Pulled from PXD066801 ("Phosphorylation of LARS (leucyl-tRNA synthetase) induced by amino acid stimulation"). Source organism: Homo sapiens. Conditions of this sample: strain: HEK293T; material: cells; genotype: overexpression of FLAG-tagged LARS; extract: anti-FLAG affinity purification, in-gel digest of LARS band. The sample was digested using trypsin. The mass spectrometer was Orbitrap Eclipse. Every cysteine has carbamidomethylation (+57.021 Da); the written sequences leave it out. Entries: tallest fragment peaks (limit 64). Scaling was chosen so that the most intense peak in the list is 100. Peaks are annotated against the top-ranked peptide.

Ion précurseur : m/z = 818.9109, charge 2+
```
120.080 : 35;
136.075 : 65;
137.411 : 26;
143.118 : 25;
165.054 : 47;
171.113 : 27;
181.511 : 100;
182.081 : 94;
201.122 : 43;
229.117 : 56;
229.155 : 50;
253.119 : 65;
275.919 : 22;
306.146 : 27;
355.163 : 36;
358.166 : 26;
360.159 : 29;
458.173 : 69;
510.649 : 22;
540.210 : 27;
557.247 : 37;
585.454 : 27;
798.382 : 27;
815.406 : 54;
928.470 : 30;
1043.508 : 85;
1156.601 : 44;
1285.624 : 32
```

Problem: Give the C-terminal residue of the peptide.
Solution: It is tyrosine (Y).

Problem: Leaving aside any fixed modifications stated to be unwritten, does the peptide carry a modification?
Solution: None.

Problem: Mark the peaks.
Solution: 136.08 -> imm Y, 143.12 -> internal-VA-CO, 171.11 -> internal-VA, 182.08 -> y_1, 201.12 -> a_2, 229.12 -> b_2, 253.12 -> y_2, 360.16 -> b_3, 798.38 -> b_7-NH3, 815.41 -> b_7, 928.47 -> b_8, 1043.51 -> b_9, 1156.60 -> b_10, 1285.62 -> b_11

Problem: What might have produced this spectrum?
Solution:
* VEMLDNLLDIEVAY [0.99]

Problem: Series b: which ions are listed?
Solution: b2, b3, b7, b8, b9, b10 and b11.

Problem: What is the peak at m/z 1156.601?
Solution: The peak at m/z 1156.601 is b_10: the first 10 residues (VEMLDNLLDI), charge 1+.

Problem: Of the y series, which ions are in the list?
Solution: y1 and y2.

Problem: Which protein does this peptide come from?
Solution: Poly [ADP-ribose] polymerase 1 (PARP1, P09874), residues 762 to 775.